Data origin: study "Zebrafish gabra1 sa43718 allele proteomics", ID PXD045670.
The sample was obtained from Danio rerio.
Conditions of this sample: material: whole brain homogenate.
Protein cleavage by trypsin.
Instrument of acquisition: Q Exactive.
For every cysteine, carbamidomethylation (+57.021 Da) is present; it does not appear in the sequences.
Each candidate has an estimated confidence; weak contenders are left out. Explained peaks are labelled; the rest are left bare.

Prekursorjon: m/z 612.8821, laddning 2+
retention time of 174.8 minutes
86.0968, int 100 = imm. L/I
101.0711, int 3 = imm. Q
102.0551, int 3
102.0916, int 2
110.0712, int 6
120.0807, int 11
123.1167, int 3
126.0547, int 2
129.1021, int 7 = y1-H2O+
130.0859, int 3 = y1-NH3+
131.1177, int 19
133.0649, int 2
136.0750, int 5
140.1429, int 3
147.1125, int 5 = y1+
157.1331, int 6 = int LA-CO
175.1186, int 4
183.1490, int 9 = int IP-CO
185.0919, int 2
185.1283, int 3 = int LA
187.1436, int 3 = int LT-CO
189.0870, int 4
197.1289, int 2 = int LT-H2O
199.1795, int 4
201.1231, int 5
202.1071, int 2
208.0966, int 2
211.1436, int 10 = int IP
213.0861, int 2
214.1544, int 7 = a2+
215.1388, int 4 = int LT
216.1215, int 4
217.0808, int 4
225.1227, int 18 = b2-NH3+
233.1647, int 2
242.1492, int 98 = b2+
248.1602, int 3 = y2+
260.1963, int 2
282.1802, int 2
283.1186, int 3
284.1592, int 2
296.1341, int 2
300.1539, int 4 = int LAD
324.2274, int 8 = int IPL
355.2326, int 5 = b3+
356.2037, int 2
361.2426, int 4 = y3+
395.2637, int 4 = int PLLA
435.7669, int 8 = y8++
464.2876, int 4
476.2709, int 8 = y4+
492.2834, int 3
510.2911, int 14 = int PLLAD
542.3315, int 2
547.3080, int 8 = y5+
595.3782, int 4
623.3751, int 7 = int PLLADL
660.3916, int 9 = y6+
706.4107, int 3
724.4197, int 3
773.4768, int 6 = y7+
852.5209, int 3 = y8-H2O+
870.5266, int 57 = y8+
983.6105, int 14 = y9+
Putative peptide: IQIPLLADLTK
Estimated confidence: 99%
Chemical formula: C57H101N13O16
Mass error: +0.6 ppm
Explained intensity: 78%
Organism: Danio rerio